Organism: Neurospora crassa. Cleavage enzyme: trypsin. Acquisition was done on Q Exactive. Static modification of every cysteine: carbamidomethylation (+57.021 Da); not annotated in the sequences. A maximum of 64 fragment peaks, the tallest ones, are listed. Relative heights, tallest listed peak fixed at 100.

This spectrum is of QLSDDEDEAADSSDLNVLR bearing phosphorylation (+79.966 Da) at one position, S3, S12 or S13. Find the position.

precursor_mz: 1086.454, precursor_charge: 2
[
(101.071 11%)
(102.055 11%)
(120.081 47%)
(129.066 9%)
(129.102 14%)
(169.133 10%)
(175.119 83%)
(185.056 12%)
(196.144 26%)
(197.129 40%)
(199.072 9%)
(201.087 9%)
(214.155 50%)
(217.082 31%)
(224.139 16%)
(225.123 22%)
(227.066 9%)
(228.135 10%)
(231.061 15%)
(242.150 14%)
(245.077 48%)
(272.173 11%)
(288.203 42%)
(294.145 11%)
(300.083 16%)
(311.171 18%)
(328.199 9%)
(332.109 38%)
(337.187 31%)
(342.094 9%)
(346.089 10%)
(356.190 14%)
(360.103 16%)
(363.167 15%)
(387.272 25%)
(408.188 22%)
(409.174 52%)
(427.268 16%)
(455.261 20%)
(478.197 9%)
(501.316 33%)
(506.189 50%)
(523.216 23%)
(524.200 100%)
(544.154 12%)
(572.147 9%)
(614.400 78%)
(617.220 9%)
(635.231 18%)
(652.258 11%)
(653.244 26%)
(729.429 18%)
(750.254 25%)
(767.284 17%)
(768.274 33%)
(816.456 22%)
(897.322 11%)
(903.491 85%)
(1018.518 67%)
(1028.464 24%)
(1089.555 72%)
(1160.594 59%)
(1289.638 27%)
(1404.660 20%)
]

y8 at 903.491, y9 at 1018.518 and y10 at 1089.555 can be matched with the modification on S3, but not with it on S12. y8 at 903.491, y9 at 1018.518 and y10 at 1089.555: consistent with S3, not with S13. The peptide is QLS[Phospho]DDEDEAADSSDLNVLR, with the modification on S3.

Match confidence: confident
Ions assigned: 101.07 = a1, 102.06 = Imm-E, 175.12 = y1, 201.09 = EA internal, 214.16 = a2, 217.08 = DE-CO internal, 224.14 = b2-H2O, 225.12 = b2-NH3, 227.07 = DE-H2O internal, 228.14 = LN internal, 231.06 = DD internal, 242.15 = b2, 245.08 = DE internal, 288.20 = y2, 311.17 = b3-H3PO4, 342.09 = DDE-H2O internal, 360.10 = DDE internal, 387.27 = y3, 501.32 = y4, 614.40 = y5, 729.43 = y6, 816.46 = y7, 903.49 = y8, 1018.52 = y9, 1089.56 = y10, 1160.59 = y11, 1289.64 = y12, 1404.66 = y13